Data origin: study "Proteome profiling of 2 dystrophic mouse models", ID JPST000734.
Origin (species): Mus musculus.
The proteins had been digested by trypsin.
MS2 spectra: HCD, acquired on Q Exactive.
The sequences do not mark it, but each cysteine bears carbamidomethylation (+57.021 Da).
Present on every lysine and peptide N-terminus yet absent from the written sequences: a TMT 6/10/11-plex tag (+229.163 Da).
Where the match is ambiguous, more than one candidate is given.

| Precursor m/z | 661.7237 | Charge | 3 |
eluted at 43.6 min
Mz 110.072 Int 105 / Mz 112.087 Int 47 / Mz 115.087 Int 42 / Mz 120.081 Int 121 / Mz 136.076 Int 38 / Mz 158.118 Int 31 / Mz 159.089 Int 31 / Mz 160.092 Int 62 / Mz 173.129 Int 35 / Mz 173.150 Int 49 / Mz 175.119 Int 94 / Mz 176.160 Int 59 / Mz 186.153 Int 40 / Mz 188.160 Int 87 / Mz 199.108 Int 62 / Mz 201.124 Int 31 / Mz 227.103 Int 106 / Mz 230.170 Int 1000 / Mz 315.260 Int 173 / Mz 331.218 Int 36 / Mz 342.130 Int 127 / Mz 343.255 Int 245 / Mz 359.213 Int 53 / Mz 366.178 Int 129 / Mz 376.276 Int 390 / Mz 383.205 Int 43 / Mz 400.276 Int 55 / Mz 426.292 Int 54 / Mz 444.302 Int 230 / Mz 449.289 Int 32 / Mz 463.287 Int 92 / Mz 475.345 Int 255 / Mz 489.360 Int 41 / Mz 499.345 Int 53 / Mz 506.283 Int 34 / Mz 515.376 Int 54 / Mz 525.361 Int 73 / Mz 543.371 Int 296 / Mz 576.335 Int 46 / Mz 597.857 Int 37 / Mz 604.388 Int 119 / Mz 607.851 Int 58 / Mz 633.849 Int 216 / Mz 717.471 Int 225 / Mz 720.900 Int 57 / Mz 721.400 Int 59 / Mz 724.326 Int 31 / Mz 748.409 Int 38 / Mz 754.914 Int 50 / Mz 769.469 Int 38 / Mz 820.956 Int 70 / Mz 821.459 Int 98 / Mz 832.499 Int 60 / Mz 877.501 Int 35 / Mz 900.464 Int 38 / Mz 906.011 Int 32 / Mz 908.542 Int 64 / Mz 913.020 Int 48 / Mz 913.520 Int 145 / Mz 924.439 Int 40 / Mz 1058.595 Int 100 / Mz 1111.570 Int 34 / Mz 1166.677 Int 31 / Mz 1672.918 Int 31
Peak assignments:
y1 +K: 376.276
y2 +V: 475.345
y3 +E: 604.388
y4 +L: 717.471
y5 +D: 832.499
y7 +PE: 1058.595
y8²⁺ +R: 607.851
y10²⁺ +PE: 720.900
y12²⁺ +TV: 820.956
b1 +I: 343.255
b2 +T: 444.302
b3 +V: 543.371
b5 +PE: 769.469
b6²⁺ +R: 463.287
b8²⁺ +PE: 576.335
b9²⁺ +D: 633.849
b11²⁺ +LE: 754.914
b2-H2O: 426.292
b3-H2O: 525.361
b6-NH3: 908.542
a1: 315.260
a3: 515.376
int(TV-CO): 173.129
int(PE-CO): 199.108
int(TV): 201.124
int(PE): 227.103
int(PED): 342.130
int(PER): 383.205
int(PERPED): 724.326
R-NH3 immonium: 112.087
tag ion: 230.170
y10²⁺ isotope: 721.400
y12²⁺ isotope: 821.459
Suggested sequence: ITVPERPEDLEVK (0.99)
PTMs: only the fixed ones | Precursor error: +2.0 ppm | Bond coverage: 10 of 12 | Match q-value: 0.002 | From protein: Titin (Ttn, A2ASS6) | Species: Mus musculus | Neutral mass: 1982.149 Da | Residues whose order the peaks leave open: P4-E5, P7-E8